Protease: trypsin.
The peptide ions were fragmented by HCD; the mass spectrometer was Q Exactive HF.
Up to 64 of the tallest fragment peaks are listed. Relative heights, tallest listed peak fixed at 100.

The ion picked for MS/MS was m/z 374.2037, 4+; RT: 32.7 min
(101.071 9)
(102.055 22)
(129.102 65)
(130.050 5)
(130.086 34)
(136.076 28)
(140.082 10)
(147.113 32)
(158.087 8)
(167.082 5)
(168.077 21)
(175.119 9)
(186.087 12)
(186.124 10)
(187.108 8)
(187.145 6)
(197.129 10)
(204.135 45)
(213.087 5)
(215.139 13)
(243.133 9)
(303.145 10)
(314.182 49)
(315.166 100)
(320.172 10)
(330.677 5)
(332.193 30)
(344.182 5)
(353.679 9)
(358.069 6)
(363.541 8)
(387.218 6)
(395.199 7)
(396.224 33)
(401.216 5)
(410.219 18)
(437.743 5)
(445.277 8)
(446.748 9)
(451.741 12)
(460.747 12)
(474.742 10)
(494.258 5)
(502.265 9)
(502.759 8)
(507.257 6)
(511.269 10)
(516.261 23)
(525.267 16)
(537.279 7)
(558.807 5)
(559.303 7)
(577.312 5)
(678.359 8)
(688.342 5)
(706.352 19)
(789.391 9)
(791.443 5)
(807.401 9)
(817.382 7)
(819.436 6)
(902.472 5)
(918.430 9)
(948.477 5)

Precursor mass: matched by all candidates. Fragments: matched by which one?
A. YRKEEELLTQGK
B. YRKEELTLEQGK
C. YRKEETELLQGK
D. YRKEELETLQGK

Pick D, YRKEELETLQGK.

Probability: 99%
Peak annotations: y1 = 147.113 | y2 = 204.135 | y3 = 332.193 | y4 = 445.277 | b2 = 320.172 | b4 = 577.312 | b5 = 706.352 | b5++ = 353.679 | b6 = 819.436 | b6++ = 410.219 | b7 = 948.477 | b7++ = 474.742 | b8++ = 525.267 | y1-H2O = 129.102 | y1-NH3 = 130.086 | y2-H2O = 186.124 | y2-NH3 = 187.108 | y3-H2O = 314.182 | y3-NH3 = 315.166 | y3-NH3++ = 158.087 | b2-NH3 = 303.145 | b4-H2O = 559.303 | b5-H2O = 688.342 | b6-H2O++ = 401.216 | b8-H2O++ = 516.261 | a5 = 678.359 | a6 = 791.443 | internal QG = 186.087 | internal TL-CO = 187.145 | internal TL-H2O = 197.129 | internal TL = 215.139 | internal EL = 243.133 | internal LET = 344.182 | imm(Q) = 101.071 | imm(E) = 102.055 | imm(Y) = 136.076